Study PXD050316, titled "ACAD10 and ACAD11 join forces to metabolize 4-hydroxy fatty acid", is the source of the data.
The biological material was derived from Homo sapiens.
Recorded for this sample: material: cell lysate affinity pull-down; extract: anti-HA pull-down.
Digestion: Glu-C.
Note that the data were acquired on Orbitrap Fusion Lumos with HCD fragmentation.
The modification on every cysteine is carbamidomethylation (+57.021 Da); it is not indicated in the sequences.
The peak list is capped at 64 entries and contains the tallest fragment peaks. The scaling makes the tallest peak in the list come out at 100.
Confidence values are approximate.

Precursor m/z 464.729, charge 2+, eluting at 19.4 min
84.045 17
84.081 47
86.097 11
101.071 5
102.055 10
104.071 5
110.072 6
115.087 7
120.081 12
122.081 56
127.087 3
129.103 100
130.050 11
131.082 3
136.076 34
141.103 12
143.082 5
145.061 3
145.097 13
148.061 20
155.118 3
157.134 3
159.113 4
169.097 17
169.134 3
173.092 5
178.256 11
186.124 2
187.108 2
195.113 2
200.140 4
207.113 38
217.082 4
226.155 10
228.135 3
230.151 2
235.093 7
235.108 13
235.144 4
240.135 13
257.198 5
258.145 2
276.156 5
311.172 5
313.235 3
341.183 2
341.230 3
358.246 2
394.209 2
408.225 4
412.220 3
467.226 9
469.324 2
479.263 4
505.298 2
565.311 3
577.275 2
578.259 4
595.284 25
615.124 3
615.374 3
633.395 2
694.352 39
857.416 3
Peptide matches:
#1 AYVQYRE (99%)
Modifications: none
Molecular formula: C42H61N11O13
Intensity explained: 34%
Bonds covered: 5 of 6
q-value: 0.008
Species: Homo sapiens
Neutral mass: 927.443 Da
Stretches of unproven order: Y5-R6
Peak identities: 84.045 -> immonium E-H2O | 101.071 -> immonium Q | 102.055 -> immonium E | 130.050 -> y1-H2O | 136.076 -> immonium Y | 148.061 -> y1 | 207.113 -> a2 | 235.108 -> b2 | 467.226 -> y3 | 577.275 -> y4-H2O | 578.259 -> y4-NH3 | 595.284 -> y4 | 694.352 -> y5 | 857.416 -> y6